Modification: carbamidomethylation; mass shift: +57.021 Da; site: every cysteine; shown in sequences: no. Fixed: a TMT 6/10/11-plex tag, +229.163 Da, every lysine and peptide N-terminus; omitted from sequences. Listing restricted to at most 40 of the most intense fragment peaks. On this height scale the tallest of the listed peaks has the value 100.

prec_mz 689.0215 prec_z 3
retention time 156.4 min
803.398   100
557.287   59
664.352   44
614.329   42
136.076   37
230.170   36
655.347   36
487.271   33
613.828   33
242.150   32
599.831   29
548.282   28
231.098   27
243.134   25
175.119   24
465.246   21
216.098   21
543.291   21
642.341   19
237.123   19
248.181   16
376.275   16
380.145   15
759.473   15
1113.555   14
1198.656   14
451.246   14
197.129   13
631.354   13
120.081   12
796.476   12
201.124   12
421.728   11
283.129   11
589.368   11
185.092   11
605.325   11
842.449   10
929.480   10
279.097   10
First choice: RMNPNSPSITYDISQL
Match probability: 85%
Mods: only the fixed ones
Molecular formula: C86[13C]4H146N23[15N]O29S
Precursor mass error: -4.2 ppm
Share of listed intensity explained: 66%
Cleavages seen: 7 of 15
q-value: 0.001
Protein: Enhancer of rudimentary homolog (ERH, P84090)
Location: 42-57
Protein's organism: Homo sapiens
What each peak is: 803.40 (b12^2); 557.29 (b8^2); 664.35 (b10^2); 614.33 (b3-NH3); 136.08 (Y immonium); 230.17 (tag ion); 655.35 (b10-H2O^2); 613.83 (b9^2); 242.15 (y2-H2O); 548.28 (b8-H2O^2); 243.13 (y2-NH3); 465.25 (b6^2); 216.10 (int. SQ); 380.15 (int. TYD); 1113.56 (b8); 631.35 (b3); 201.12 (int. SI); 421.73 (b5^2); 185.09 (int. SP); 842.45 (b5); 929.48 (b6); 279.10 (int. YD)

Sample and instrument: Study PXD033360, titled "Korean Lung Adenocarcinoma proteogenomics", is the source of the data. The origin of the sample is Homo sapiens. Recorded for this sample: material: lung tissue; clinical group: never-smoker lung adenocarcinoma without EGFR or ALK alteration; extract: tryptic peptides, high-pH reversed-phase fraction, global proteome; fraction: 15. Digestion protease: trypsin. MS/MS on Q Exactive, fragmentation by HCD.